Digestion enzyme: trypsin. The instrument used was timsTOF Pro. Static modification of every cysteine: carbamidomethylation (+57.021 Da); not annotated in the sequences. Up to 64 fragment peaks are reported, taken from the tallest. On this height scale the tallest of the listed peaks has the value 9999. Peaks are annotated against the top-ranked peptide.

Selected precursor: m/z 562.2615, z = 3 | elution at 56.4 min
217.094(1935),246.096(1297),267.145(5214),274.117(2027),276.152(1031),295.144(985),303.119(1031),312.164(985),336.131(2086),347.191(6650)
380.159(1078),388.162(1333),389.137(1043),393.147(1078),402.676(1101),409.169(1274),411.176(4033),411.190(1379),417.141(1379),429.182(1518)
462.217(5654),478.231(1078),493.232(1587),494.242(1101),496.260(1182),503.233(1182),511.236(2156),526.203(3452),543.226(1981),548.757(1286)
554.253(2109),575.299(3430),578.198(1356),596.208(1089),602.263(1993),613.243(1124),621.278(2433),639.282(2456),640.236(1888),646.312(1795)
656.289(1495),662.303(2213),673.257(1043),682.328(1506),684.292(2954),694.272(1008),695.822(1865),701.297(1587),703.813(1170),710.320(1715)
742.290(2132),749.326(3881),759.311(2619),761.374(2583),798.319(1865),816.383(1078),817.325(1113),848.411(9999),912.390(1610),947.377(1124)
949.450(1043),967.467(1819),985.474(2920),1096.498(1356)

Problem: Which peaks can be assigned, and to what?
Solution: 267.145: a2; 276.152: y2; 295.144: b2; 347.191: y3; 411.176: internal-HSW; 462.217: y4; 493.232: y8^2; 543.226: internal-NYQH; 548.757: y9-NH3^2; 575.299: y5; 695.822: y11^2; 761.374: y6; 848.411: y7; 967.467: y8-H2O; 985.474: y8; 1096.498: y9-NH3

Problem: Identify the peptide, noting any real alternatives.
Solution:
#1 FFNYQHSWIDAEK [99%]

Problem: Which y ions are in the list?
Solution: y2, y3, y4, y5, y6, y7, y8 and y11.